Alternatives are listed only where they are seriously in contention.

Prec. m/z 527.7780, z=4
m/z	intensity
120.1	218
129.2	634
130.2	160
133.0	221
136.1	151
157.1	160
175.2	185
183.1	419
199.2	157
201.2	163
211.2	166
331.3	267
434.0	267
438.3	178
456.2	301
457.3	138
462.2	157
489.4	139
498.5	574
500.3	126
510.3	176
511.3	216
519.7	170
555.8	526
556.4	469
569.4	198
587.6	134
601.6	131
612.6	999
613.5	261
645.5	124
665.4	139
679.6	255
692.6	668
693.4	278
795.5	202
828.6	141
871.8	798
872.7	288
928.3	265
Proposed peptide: GVPLSSALC[+57.0215]LDEGLLHDRR
P(correct): 0.99
Molecular formula: C89H150N28O29S; Calculated mass: 2107.0844 Da; Precursor mass error: -0.7 ppm; Bonds covered: 9 of 18; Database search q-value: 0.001; Taxon: Exaiptasia diaphana; Measured neutral mass: 2107.083 Da; Order taken from the database: G1-P3, S5-L8, G13-D17
Matched peaks:
129.2	a2
157.1	b2 or y1-18
175.2	y1
331.3	y2
434.0	y7^2
462.2	y11^3
498.5	y8^2
555.8	y9^2
612.6	y10^2
692.6	y11^2
871.8	y15^2
928.3	y16^2

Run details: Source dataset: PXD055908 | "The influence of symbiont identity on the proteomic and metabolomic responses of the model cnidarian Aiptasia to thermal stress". Species of origin: Exaiptasia diaphana. Sample details: material: host tissue fraction (symbionts removed). Proteins were digested with trypsin. How were the spectra acquired? On Orbitrap Fusion Lumos, using HCD. Low-resolution MS/MS; allow 0.5 m/z on fragment masses.